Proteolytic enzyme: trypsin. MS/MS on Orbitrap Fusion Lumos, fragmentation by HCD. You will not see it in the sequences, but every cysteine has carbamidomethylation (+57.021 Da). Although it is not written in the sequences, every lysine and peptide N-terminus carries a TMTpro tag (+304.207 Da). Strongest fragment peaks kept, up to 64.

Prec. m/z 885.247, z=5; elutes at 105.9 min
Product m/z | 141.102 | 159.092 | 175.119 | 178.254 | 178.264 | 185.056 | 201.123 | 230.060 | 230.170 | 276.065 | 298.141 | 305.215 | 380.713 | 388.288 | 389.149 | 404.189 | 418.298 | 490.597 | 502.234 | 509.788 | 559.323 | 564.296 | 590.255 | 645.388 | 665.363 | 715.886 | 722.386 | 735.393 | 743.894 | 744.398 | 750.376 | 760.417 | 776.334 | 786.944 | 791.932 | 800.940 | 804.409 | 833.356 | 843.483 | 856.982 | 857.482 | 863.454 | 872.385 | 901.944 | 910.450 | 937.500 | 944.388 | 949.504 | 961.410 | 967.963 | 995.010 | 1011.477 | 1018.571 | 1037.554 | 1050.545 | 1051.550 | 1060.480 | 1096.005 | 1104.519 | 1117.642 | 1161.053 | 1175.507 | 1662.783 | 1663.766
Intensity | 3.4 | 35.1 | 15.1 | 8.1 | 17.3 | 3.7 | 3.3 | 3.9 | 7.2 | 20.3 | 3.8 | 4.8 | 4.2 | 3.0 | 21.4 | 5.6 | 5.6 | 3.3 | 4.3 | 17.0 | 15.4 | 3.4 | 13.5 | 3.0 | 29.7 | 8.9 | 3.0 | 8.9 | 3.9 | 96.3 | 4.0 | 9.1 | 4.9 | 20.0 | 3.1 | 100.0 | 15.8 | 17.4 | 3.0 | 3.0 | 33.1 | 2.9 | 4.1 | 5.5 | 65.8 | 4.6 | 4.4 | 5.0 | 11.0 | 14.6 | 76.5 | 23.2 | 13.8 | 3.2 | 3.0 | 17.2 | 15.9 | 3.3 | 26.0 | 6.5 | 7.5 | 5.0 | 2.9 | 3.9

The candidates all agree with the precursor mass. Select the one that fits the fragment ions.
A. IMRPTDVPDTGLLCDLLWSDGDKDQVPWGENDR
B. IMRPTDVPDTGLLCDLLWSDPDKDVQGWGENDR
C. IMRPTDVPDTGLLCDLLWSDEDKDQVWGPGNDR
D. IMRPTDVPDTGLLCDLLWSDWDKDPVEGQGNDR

The answer is B.

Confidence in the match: 0.99
Peak identities: y1 175.12; y3 404.19; y5 590.26; y6 776.33; y7 833.36; y8 961.41; y9 1060.48; y10 1175.51; y11++ 804.41; y13++ 910.45; y14++ 967.96; y15++ 1011.48; y16++ 1104.52; y17++ 1161.05; b1 418.30; b6 1018.57; b6++ 509.79; b7 1117.64; b7++ 559.32; b9++ 665.36; b10++ 715.89; b11++ 744.40; b12++ 800.94; b13++ 857.48; b14++ 937.50; b15++ 995.01; b16++ 1051.55; y8-NH3 944.39; y13-NH3++ 901.94; y16-NH3++ 1096.01; b11-H2O++ 735.39; b12-H2O++ 791.93; internal CD 276.07; internal LCD 389.15; internal LLCD 502.23; internal PDK 645.39; internal DPDK 760.42; imm W 159.09; whole tag 305.22